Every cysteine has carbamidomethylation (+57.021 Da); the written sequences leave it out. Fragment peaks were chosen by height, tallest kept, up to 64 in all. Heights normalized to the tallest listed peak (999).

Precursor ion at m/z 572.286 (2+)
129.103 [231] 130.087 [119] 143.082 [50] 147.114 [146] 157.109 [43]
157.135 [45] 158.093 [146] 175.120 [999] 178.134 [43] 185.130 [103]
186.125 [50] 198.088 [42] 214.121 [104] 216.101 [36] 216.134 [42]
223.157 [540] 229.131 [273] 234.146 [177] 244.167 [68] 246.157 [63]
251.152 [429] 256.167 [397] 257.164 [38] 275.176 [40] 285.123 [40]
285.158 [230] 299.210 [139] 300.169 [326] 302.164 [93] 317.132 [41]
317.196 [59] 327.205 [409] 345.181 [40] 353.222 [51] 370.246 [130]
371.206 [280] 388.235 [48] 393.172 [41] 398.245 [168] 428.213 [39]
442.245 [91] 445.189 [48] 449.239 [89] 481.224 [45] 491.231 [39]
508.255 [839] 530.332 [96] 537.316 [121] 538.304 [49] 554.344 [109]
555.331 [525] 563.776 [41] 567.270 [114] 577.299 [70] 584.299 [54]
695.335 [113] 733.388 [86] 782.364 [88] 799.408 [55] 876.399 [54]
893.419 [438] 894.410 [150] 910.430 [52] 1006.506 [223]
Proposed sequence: HLCK[Formyl]QSQSK 90%
Modifications: formylation on K4
Formula: C46H78N16O16S
Calculated mass: 1142.5502 Da
Intensity explained: 32%
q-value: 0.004
Precursor neutral mass: 1142.557 Da
Residues whose order the peaks leave open: none
Annotated peaks: 147.114 (y1), 234.146 (y2), 449.239 (y4), 577.299 (y5), 733.388 (y6), 893.419 (y7), 1006.506 (y8), 251.152 (b2), 567.270 (b4), 695.335 (b5), 782.364 (b6), 910.430 (b7), 129.103 (y1-H2O), 130.087 (y1-NH3), 216.134 (y2-H2O), 345.181 (y3-NH3), 876.399 (y7-NH3), 393.172 (b3-H2O), 223.157 (a2), 563.776 (parent-NH3++), 445.189 (int CK[Formyl]Q)

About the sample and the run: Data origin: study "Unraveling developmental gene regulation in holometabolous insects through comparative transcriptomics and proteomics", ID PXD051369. The sample originates from Bombyx mori. Proteins were subjected to digestion with trypsin. Fragmentation was carried out by HCD, with Orbitrap Exploris 480 as the instrument.